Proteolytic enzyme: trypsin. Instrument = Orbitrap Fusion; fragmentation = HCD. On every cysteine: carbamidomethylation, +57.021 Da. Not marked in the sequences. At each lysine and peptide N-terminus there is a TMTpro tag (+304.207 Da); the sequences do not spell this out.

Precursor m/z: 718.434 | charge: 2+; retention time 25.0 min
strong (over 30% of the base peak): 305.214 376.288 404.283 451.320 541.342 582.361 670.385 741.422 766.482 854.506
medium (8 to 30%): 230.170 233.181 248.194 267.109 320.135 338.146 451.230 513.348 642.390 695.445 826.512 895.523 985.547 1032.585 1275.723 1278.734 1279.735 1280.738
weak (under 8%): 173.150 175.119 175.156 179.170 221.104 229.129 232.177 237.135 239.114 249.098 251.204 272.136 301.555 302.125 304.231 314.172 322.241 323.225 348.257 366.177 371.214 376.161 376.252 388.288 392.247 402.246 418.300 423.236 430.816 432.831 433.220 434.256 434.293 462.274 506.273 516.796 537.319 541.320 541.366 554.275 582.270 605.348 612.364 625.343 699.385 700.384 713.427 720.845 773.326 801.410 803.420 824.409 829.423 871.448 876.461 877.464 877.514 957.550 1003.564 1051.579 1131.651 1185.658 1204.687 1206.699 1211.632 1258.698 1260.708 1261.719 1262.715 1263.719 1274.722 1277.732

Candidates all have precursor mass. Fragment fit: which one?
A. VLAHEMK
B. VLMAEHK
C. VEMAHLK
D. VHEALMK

D
The number of matched b and y ions is 7 for A, 5 for B, 5 for C and 14 for D.

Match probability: 99%
Peaks accounted for: 239.114 is HE-CO internal, 249.098 is HE-H2O internal, 267.109 is HE internal, 305.214 is tag ion, 314.172 is EAL internal, 320.135 is HEA-H2O internal, 338.146 is HEA internal, 371.214 is b4(2+), 376.288 is a1, 404.283 is b1, 434.293 is y1-NH3, 451.230 is HEAL internal, 451.320 is y1, 513.348 is a2, 516.796 is y6(2+), 541.342 is b2, 582.361 is y2, 642.390 is a3, 670.385 is b3, 695.445 is y3, 713.427 is a4, 741.422 is b4, 766.482 is y4, 826.512 is a5, 854.506 is b5, 877.514 is y5-H2O, 895.523 is y5, 957.550 is a6, 985.547 is b6, 1032.585 is y6